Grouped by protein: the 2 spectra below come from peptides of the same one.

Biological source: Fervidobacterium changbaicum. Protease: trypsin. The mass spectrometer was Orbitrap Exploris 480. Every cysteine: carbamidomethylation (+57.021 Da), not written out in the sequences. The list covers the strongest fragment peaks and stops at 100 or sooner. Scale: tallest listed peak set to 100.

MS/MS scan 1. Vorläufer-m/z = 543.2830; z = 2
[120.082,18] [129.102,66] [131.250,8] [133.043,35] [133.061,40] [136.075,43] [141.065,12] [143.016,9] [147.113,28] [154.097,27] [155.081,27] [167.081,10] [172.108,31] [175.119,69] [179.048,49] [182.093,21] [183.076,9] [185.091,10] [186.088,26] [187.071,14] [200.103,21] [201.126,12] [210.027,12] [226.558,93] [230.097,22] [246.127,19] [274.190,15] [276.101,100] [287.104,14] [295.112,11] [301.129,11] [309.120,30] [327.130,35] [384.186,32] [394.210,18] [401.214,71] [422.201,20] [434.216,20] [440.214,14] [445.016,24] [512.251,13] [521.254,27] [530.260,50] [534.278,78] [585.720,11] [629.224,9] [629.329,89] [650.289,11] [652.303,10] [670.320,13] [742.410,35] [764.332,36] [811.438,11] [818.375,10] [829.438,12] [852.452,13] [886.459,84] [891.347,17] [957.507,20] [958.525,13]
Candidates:
* QAGSLVEPER [99%]
Marked peaks:
ion	m/z
y(1)	175.119
y(3)	401.214
y(4)	530.260
y(5)	629.329
y(6)	742.410
y(7)	829.438
y(8)	886.459
y(9)	957.507
b(2)	200.103
y(3)-17	384.186
y(4)-18	512.251
y(7)-18	811.438
b(2)-18	182.093
b(2)-17	183.076
b(4)-17	327.130
b(5)-17	440.214
a(2)	172.108
precursor-18^2	534.278
int(SL)	201.126

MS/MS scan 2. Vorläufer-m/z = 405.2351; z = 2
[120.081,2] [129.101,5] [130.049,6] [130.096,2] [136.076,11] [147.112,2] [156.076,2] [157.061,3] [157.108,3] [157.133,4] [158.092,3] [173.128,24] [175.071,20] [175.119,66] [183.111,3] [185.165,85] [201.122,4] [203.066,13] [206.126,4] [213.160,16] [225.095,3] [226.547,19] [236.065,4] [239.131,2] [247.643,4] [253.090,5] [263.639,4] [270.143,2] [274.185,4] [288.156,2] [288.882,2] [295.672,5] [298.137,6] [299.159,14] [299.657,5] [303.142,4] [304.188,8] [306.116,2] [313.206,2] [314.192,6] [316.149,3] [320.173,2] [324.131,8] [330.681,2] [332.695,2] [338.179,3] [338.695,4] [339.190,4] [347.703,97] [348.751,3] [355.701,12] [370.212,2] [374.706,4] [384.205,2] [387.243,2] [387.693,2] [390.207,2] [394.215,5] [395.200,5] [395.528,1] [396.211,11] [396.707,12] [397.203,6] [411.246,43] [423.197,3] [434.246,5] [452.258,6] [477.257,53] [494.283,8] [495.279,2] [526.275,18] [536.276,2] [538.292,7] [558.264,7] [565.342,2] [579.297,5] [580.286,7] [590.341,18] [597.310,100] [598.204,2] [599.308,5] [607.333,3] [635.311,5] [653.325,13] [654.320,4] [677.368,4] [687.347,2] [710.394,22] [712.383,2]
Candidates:
* VIADHVR [99%]
Marked peaks:
ion	m/z
y(1)	175.119
y(2)	274.185
y(3)	411.246
y(4)	526.275
y(4)^2	263.639
y(5)	597.310
y(5)^2	299.159
y(6)	710.394
y(6)^2	355.701
b(2)	213.160
y(1)-18	157.108
y(1)-17	158.092
y(3)-17	394.215
y(5)-18	579.297
y(5)-17	580.286
a(2)	185.165
int(DH)	253.090
int(ADH)	324.131
int(ADHV)	423.197

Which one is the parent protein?
Alanine--tRNA ligase (alaS, A0AAE5XBR6).

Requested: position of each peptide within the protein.
VIADHVR (276-282), QAGSLVEPER (578-587).

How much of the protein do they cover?
Of the 867 residues in the protein, the peptides cover 17, or 2%.